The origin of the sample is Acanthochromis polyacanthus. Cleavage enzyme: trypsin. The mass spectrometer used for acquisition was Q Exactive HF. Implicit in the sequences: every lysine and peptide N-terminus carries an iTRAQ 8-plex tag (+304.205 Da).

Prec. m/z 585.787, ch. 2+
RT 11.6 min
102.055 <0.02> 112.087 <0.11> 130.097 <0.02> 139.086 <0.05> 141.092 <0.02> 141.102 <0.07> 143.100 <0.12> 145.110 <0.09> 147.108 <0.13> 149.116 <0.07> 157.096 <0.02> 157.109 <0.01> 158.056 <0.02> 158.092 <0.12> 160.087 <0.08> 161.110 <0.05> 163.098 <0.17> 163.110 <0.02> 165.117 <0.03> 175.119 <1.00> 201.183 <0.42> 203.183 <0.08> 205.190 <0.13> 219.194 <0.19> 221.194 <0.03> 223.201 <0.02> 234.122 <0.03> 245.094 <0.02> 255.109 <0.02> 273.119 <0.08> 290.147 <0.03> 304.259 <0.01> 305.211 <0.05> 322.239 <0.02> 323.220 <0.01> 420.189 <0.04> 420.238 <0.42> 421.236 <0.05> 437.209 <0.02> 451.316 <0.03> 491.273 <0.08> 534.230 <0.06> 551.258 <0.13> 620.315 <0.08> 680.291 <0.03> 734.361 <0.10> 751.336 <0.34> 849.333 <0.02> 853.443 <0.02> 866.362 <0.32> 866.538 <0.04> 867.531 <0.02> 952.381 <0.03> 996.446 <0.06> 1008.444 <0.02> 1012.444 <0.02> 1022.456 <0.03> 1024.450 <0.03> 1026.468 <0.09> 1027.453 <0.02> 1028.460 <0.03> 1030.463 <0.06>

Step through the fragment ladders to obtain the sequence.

Precursor: m/z 585.787; charge: 2+; neutral mass: 1169.559 Da.

y series | from C-terminus | start H2O + H+ (19.018):
y1 175.119: +156.101 = R
y2 290.147: +115.028 = D
y3 437.209: +147.062 = F
y4 551.258: +114.049 = N
y5 680.291: +129.033 = E
y6 751.336: +71.045 = A
MH+ - last y ion: 419.23 = D with the terminal +304.21

b ladder, read from the N-terminal end, beginning with a proton (1.007):
b1 420.238: +419.231 = D with the terminal +304.21
b2 491.273: +71.035 = A
b3 620.315: +129.042 = E
b4 734.361: +114.046 = N
b6 996.446: +262.085 = possibly D + F, or M + M (order not shown)
The whole peptide (MH+ - H2O) lies 156.11 above the last b ion, matching R

The matched peptide is DAENFDR, calculated mass 1169.562 Da.

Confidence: 99%
Fragment assignments:
| m/z | ion |
|---|---|
| 102.055 | immonium E |
| 112.087 | immonium R-NH3 |
| 157.109 | y1-H2O |
| 158.092 | y1-NH3 |
| 175.119 | y1 |
| 273.119 | y2-NH3 |
| 290.147 | y2 |
| 305.211 | intact tag |
| 420.189 | y3-NH3 |
| 420.238 | b1 |
| 437.209 | y3 |
| 491.273 | b2 |
| 534.230 | y4-NH3 |
| 551.258 | y4 |
| 620.315 | b3 |
| 680.291 | y5 |
| 734.361 | b4 |
| 751.336 | y6 |
| 996.446 | b6 |